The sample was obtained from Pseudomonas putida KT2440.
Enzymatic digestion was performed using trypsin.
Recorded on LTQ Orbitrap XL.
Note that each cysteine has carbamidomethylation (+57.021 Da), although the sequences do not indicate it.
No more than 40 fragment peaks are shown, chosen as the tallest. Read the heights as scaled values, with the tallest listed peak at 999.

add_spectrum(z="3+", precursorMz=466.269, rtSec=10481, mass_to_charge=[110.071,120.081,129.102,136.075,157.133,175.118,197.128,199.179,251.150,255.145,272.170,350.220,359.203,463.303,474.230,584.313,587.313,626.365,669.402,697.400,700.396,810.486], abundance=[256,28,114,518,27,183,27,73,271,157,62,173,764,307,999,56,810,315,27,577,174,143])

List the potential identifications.
HLVIYALLDSPR
Assignment confidence: almost certain, 99%

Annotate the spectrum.
y1 at 175.118 | y2 at 272.170 | y3 at 359.203 | y4 at 474.230 | y5 at 587.313 | y6 at 700.396 | b2 at 251.150 | b3 at 350.220 | b4 at 463.303 | b5 at 626.365 | b6 at 697.400 | b7 at 810.486 | y2-17 at 255.145 | a6 at 669.402 | imm(H) at 110.071 | imm(Y) at 136.075

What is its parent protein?
Glucans biosynthesis protein G (opgG, Q88D03), residues 197 to 208.

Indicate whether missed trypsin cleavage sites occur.
Missed sites: 0.

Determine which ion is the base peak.
Ion: y4. m/z: 474.230. Corresponds to the last 4 residues (DSPR), charge 1+.

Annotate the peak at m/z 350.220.
The peak at m/z 350.220 is b3: the first 3 residues (HLV), charge 1+.